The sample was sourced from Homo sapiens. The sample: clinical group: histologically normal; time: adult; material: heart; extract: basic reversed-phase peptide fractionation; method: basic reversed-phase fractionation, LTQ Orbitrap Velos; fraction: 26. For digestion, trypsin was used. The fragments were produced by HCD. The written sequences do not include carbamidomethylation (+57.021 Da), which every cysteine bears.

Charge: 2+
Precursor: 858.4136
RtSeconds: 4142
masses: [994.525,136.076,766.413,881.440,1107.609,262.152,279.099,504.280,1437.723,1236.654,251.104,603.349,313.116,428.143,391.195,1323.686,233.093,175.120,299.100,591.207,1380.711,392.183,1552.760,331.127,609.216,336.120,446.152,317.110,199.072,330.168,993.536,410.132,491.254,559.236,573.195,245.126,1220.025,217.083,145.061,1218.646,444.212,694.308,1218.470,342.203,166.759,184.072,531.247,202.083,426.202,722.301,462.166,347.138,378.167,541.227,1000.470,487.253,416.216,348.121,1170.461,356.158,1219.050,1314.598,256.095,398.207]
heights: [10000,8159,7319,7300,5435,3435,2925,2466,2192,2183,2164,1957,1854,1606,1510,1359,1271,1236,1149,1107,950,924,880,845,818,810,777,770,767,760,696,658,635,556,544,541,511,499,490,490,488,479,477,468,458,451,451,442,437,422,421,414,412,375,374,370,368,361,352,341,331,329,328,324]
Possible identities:
  YDGGSEIIN[+0.9840]YVLESR (99%)
Mods: deamidation on N9
Calculated mass: 1714.8050 Da
Error: +4.5 ppm
Cleavages seen: 14 of 14
From protein: Titin (TTN, Q8WZ42)
Observed mass: 1714.813 Da
Order taken from the database: none
What each peak is:
175.12,y1
262.15,y2
391.20,y3
504.28,y4
603.35,y5
766.41,y6
881.44,y7
994.53,y8
1107.61,y9
1236.65,y10
1323.69,y11
1380.71,y12
1437.72,y13
1552.76,y14
279.10,b2
336.12,b3
609.22,b6
722.30,b7
245.13,y2-NH3
487.25,y4-NH3
1218.65,y10-H2O
462.17,b5-H2O
591.21,b6-H2O
251.10,a2
694.31,a7
145.06,internal GS
184.07,internal GGS-H2O
199.07,internal SE-H2O
202.08,internal GGS
217.08,internal SE
317.11,internal DGGS
330.17,internal SEI
331.13,internal GGSE
342.20,internal IIN[+0.9840]
378.17,internal N[+0.9840]YV
392.18,internal IN[+0.9840]Y
491.25,internal IN[+0.9840]YV
136.08,imm Y